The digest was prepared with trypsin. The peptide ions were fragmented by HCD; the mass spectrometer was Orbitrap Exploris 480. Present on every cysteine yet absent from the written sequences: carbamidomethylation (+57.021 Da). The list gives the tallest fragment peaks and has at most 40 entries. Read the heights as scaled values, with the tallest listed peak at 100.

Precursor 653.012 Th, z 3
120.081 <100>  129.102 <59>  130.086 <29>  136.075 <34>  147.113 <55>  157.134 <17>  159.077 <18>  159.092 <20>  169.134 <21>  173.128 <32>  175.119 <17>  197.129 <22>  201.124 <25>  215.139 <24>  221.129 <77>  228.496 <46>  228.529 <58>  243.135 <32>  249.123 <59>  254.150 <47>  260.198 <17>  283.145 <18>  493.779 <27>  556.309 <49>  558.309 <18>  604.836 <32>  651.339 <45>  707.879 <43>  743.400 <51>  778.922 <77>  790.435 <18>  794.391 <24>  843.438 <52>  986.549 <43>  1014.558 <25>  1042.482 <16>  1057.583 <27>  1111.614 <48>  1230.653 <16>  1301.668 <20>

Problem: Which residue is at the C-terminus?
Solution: Lysine (K)

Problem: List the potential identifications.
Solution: ASLEAAIADAEQ(+0.98)RGELAIK - fairly high

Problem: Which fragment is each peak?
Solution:
m/z 129.10: y1-H2O
m/z 130.09: y1-NH3
m/z 147.11: y1
m/z 159.08: b2
m/z 254.15: b3-H2O
m/z 260.20: y2
m/z 558.31: y10++
m/z 651.34: y12++
m/z 707.88: y13++
m/z 743.40: y14++
m/z 778.92: y15++
m/z 843.44: y16++
m/z 1230.65: y11
m/z 1301.67: y12

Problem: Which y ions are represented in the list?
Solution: y1, y2, y10, y11, y12, y13, y14, y15 and y16.

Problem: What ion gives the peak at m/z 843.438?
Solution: m/z 843.438, ion y16++, the last 16 residues (EAAIADAEQRGELAIK), charge 2+.

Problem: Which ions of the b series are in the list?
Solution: b2.